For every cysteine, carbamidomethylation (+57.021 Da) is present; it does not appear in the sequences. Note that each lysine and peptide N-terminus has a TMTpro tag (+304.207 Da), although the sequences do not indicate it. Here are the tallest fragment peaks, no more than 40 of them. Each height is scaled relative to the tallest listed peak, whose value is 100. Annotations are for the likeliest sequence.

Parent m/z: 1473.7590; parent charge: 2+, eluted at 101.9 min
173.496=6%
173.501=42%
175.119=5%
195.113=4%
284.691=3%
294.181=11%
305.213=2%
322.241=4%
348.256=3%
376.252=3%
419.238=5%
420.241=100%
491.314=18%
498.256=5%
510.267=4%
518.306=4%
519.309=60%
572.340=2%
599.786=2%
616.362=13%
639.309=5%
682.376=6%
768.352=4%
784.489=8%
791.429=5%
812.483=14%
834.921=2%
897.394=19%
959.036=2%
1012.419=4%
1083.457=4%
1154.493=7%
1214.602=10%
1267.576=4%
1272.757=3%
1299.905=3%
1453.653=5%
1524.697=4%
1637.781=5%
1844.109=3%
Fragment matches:
y1: 175.119
y4: 510.267
y5: 639.309
y6: 768.352
y7: 897.394
y8: 1012.419
y9: 1083.457
y10: 1154.493
y11: 1267.576
y12: 1453.653
y13: 1524.697
y14: 1637.781
y22++: 1214.602
b1: 420.241
b2: 519.309
b3: 616.362
b5: 812.483
a2: 491.314
a5: 784.489
int. PP: 195.113
int. VPP: 294.181
int. PTLAD: 498.256
tag ion: 305.213
Proposed peptide: DVPPVPTLADIAWIAADEEETYAR (0.99)
PTMs: only the fixed ones | Molecular formula: C127[13C]7H205N29[15N]2O43 | Calculated mass: 2945.4983 Da | Intensity explained: 76% | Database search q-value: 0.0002 | Precursor neutral mass: 2945.503 Da | Stretches of unproven order: P4-V5, P6-D10, T21-A23

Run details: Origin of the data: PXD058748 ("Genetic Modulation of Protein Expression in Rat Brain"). The biological source of the sample is Rattus norvegicus. The sample: material: whole brain. Protein cleavage by trypsin. Instrument = Orbitrap Fusion; fragmentation = HCD.